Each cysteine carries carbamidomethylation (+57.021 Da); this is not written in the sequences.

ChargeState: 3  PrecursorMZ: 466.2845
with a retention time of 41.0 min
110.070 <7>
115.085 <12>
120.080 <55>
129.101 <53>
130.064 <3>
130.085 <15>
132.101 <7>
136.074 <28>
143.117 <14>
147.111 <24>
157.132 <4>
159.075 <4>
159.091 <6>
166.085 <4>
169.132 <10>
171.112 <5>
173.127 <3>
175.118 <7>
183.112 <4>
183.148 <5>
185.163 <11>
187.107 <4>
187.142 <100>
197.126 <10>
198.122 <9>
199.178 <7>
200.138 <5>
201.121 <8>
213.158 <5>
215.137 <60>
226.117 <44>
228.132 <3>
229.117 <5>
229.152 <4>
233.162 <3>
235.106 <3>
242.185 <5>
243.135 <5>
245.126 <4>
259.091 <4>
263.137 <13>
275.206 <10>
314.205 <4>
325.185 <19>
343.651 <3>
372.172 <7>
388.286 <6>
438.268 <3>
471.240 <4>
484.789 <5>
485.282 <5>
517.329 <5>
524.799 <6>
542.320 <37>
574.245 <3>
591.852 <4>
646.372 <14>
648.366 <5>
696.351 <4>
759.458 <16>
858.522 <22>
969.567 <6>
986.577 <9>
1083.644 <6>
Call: TLVPQVIEELKK
Reliability: 99%
Mods: none | Chemical formula: C64H113N15O19 | Precursor error: -1.5 ppm | Share of listed intensity explained: 66% | Cleavages seen: 10 of 11 | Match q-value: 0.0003 | Neutral mass: 1395.832 Da | Order not fixed by the main ion series: T1-L2
Peak assignments: 129.10 = y1-H2O; 130.09 = y1-NH3; 147.11 = y1; 185.16 = int(LV-CO); 187.14 = a2; 197.13 = b2-H2O; 198.12 = int(PQ-CO); 200.14 = int(QV-CO); 213.16 = int(LV); 215.14 = b2; 226.12 = int(PQ); 228.13 = int(QV); 242.19 = int(LK); 259.09 = int(EE); 275.21 = y2; 314.21 = b3; 325.19 = int(VPQ); 372.17 = int(IEE); 388.29 = y3; 438.27 = int(LVPQ); 471.24 = int(VIEE); 484.79 = y8-H2O 2+; 485.28 = y8-NH3 2+; 517.33 = y4; 542.32 = y9 2+; 591.85 = y10 2+; 646.37 = y5; 696.35 = int(PQVIEE); 759.46 = y6; 858.52 = y7; 986.58 = y8

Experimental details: Sample conditions: organism: human gut metagenome; material: feces (ex vivo cultured gut microbiota). The enzyme used for digestion was trypsin. Instrument and fragmentation method: Orbitrap Exploris 480, HCD.